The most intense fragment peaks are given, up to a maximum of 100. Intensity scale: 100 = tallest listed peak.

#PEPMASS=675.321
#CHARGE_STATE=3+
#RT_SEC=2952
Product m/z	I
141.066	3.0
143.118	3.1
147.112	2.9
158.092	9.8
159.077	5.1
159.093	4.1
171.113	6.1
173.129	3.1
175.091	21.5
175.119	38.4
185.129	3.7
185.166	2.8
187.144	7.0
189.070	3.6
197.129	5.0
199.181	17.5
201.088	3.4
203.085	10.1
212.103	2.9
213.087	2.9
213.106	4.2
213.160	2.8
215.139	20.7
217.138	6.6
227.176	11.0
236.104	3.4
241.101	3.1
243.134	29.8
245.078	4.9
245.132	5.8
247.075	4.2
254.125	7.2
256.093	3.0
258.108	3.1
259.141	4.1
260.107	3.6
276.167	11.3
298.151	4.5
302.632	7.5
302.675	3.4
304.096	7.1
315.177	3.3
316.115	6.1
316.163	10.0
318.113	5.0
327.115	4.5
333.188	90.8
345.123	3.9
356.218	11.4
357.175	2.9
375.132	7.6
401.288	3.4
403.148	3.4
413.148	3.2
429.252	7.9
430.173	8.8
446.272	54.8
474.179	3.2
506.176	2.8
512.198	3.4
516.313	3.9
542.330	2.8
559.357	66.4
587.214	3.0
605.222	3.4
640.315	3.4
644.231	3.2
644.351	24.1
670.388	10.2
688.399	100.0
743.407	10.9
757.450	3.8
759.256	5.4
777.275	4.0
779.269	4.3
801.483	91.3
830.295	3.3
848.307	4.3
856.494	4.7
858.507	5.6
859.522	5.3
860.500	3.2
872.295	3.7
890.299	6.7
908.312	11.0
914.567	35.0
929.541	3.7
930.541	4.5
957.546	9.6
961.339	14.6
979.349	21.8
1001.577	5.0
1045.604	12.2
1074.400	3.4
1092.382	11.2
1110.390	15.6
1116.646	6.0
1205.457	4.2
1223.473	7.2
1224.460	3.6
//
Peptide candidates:
1) AMDGMGTDEAMIIEILGTR 0.99
Calculated mass: 2022.9424 Da
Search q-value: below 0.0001
Protein's organism: Echinococcus multilocularis
Observed mass: 2022.941 Da
Ion assignments: GT-H2O internal at 141.066 | LG-CO internal at 143.118 | y1-NH3 at 158.092 | GT internal at 159.077 | LG internal at 171.113 | a2 at 175.091 | y1 at 175.119 | GM internal at 189.070 | II-CO internal at 199.181 | EA internal at 201.088 | b2 at 203.085 | IE-CO internal at 215.139 | MI-CO internal at 217.138 | II internal at 227.176 | IE internal at 243.134 | DE internal at 245.078 | MI internal at 245.132 | MD internal at 247.075 | y2-NH3 at 259.141 | y2 at 276.167 | MDG internal at 304.096 | y3-H2O at 315.177 | DEA internal at 316.115 | y3-NH3 at 316.163 | b3 at 318.113 | y3 at 333.188 | IIE internal at 356.218 | b4 at 375.132 | GTDE internal at 403.148 | AMII internal at 429.252 | y4 at 446.272 | b5 at 506.176 | y5-NH3 at 542.330 | y5 at 559.357 | y6-H2O at 670.388 | y6 at 688.399 | b8 at 779.269 | y7 at 801.483 | b9-H2O at 890.299 | b9 at 908.312 | y8 at 914.567 | b10-H2O at 961.339 | b10 at 979.349 | y9 at 1045.604 | b11-H2O at 1092.382 | b11 at 1110.390 | y10 at 1116.646 | b12-H2O at 1205.457 | b12 at 1223.473
Apparently also in the isolation window: LKQEYFLVAATIQDIIR [z=3] - y3 at 401.288 | y4 at 516.313 | y7 at 858.507 | y8 at 929.541

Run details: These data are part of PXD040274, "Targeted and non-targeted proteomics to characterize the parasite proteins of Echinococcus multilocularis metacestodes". Source organism: Echinococcus multilocularis. The sample: material: metacestode vesicle tissue; method: nanoLC C18, Q Exactive, data-dependent label-free. The peptides come from proteins digested with trypsin. Fragmented using HCD.